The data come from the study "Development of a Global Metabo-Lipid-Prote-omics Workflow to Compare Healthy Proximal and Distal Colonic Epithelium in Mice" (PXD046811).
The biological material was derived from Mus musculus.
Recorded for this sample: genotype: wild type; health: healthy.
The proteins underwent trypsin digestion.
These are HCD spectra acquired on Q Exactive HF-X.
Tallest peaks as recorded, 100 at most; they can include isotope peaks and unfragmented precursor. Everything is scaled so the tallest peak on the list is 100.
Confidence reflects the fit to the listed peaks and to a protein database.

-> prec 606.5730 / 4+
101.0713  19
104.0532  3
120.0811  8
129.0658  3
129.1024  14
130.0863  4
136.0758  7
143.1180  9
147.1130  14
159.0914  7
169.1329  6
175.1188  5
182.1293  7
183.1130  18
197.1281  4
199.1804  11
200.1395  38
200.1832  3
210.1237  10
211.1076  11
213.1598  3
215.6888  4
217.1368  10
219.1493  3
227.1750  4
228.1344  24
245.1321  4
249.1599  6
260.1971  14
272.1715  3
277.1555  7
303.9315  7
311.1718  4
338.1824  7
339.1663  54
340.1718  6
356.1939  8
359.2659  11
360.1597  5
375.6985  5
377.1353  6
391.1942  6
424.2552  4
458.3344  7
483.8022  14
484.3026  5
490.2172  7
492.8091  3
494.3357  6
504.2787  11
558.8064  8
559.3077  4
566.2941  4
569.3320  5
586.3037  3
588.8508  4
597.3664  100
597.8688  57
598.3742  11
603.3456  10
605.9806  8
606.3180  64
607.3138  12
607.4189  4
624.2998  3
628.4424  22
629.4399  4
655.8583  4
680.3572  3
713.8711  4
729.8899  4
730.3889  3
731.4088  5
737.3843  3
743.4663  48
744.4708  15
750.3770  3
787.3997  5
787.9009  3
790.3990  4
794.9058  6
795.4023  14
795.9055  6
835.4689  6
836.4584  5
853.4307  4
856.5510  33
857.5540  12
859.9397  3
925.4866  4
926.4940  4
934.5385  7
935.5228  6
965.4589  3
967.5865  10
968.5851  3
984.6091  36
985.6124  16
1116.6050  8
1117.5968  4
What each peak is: 175.12 is y1+ +R; 391.19 is y3+ +SE; 504.28 is y4+ +L; 603.35 is y5+ +V; 731.41 is y6+ +Q; 375.70 is b6++; 790.40 is b13++; 120.08 is b2-H2O++; 101.07 is imm(Q); 104.05 is imm(M)
Top candidate: KQHQLDMEALKQELQVLSER
Assignment confidence: fairly high
Modifications: none; Theoretical neutral mass: 2422.2638 Da; Precursor mass error: -0.4 ppm; Matched intensity: 7%; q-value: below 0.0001; Source protein: TRIO and F-actin-binding protein (Triobp, Q99KW3); Residues: 1839-1858; Observed mass: 2422.263 Da; Residues the ladder does not order: K1-D6, M7-E13, S18-E19
Likely co-fragmented peptide: QVQIDGLVVLK (2+, m/z 606.37): 147.11 is y1+; 228.13 is b2+; 260.20 is y2+; 356.19 is b3+; 359.27 is y3+; 458.33 is y4+; 628.44 is y6+; 743.47 is y7+; 856.55 is y8+; 984.61 is y9+